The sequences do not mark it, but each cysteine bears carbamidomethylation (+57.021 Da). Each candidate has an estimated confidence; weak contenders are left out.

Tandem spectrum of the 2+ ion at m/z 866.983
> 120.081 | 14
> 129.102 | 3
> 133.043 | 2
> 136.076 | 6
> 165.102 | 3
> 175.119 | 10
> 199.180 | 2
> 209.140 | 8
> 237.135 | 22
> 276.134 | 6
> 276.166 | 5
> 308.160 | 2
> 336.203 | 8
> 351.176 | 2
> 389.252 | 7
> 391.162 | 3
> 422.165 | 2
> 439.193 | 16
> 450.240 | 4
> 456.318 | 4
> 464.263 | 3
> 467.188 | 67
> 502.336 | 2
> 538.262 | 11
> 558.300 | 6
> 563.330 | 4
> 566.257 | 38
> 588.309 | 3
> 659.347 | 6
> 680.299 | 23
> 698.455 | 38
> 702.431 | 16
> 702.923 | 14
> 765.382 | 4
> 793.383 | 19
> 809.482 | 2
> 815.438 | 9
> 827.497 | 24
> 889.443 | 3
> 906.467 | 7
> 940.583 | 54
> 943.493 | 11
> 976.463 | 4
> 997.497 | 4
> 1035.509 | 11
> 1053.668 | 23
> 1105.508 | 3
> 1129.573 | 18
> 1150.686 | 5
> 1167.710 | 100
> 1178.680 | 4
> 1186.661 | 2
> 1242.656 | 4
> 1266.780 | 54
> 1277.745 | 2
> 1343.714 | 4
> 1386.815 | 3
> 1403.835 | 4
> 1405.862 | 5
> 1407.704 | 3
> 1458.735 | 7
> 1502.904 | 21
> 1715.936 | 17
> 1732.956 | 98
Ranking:
#1 DDVHVNILEPVIITR (99%)
Modified residues: none | Elemental formula: C77H129N21O24 | Intensity explained: 77% | Cleavages seen: 12 of 14 | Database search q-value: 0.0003 | Protein: Uncharacterized protein (NEMVEDRAFT_v1g247592, A7SV43) | Organism: Nematostella vectensis | Measured neutral mass: 1731.951 Da | Order not fixed by the main ion series: P10-V11
Assignments:
> 120.081 | 14 (?)
> 129.102 | 3 (?)
> 133.043 | 2 (?)
> 136.076 | 6 (?)
> 165.102 | 3 (?)
> 175.119 | 10 (y1)
> 199.180 | 2 (?)
> 209.140 | 8 (internal VH-CO)
> 237.135 | 22 (internal VH)
> 276.134 | 6 (?)
> 276.166 | 5 (y2)
> 308.160 | 2 (?)
> 336.203 | 8 (internal VHV)
> 351.176 | 2 (internal HVN)
> 389.252 | 7 (y3)
> 391.162 | 3 (?)
> 422.165 | 2 (?)
> 439.193 | 16 (a4)
> 450.240 | 4 (?)
> 456.318 | 4 (?)
> 464.263 | 3 (internal HVNI)
> 467.188 | 67 (b4)
> 502.336 | 2 (y4)
> 538.262 | 11 (a5)
> 558.300 | 6 (?)
> 563.330 | 4 (?)
> 566.257 | 38 (b5)
> 588.309 | 3 (?)
> 659.347 | 6 (?)
> 680.299 | 23 (b6)
> 698.455 | 38 (y6)
> 702.431 | 16 (?)
> 702.923 | 14 (?)
> 765.382 | 4 (?)
> 793.383 | 19 (b7)
> 809.482 | 2 (?)
> 815.438 | 9 (?)
> 827.497 | 24 (y7)
> 889.443 | 3 (b8-NH3)
> 906.467 | 7 (b8)
> 940.583 | 54 (y8)
> 943.493 | 11 (?)
> 976.463 | 4 (?)
> 997.497 | 4 (?)
> 1035.509 | 11 (b9)
> 1053.668 | 23 (y9)
> 1105.508 | 3 (?)
> 1129.573 | 18 (?)
> 1150.686 | 5 (y10-NH3)
> 1167.710 | 100 (y10)
> 1178.680 | 4 (?)
> 1186.661 | 2 (?)
> 1242.656 | 4 (?)
> 1266.780 | 54 (y11)
> 1277.745 | 2 (?)
> 1343.714 | 4 (?)
> 1386.815 | 3 (y12-NH3)
> 1403.835 | 4 (y12)
> 1405.862 | 5 (?)
> 1407.704 | 3 (?)
> 1458.735 | 7 (?)
> 1502.904 | 21 (y13)
> 1715.936 | 17 (?)
> 1732.956 | 98 (prec)

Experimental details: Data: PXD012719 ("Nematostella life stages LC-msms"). Material from Nematostella vectensis was analysed. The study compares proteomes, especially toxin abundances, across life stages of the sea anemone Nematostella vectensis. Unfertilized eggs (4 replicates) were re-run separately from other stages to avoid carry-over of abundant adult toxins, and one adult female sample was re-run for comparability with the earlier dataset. Proteins were digested with trypsin. Acquisition instrument: Q Exactive. These are deconvoluted peaks, so an ion of higher charge, the precursor included, can appear at its 1+ m/z.